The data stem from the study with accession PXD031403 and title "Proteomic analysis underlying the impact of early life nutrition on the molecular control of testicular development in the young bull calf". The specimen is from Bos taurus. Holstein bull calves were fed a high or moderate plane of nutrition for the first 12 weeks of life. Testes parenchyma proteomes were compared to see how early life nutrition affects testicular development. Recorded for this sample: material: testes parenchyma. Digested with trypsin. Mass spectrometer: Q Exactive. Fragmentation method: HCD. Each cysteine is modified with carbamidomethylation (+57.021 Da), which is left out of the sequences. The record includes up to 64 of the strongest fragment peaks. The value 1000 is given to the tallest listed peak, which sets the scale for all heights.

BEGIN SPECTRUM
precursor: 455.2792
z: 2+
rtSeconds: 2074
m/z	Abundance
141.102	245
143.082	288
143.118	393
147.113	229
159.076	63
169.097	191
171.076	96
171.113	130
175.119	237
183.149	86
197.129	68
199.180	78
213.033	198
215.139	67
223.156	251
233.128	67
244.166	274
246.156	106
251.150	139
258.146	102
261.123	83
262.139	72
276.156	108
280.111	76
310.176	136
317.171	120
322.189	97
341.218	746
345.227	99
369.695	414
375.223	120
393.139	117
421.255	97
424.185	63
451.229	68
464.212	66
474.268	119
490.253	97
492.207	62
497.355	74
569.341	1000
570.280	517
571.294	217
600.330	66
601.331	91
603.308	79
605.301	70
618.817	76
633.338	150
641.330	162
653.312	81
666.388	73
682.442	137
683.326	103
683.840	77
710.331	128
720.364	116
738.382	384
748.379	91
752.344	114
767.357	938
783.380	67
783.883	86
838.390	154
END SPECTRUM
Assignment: ERLGLPPK
Confidence in the match: 85%
Modifications: none
Calculated mass: 908.5444 Da
Error: -0.6 ppm
Protein: Eukaryotic translation initiation factor 4E (EIF4E, Q9N0T5)
Residues: 185-192
Organism: Bos taurus
Measured neutral mass: 908.544 Da
Peak assignments: y1 = 147.113, y2 = 244.166, y3 = 341.218, b5 = 569.341, b6 = 666.388
Likely also present: HIAEEADRKYEEVAR, 4+, precursor 454.73. Ions: y1 = 175.119, y2 = 246.156, b2 = 251.150, b3 = 322.189, y3 = 345.227, b4 = 451.229, y4 = 474.268, y5 = 603.308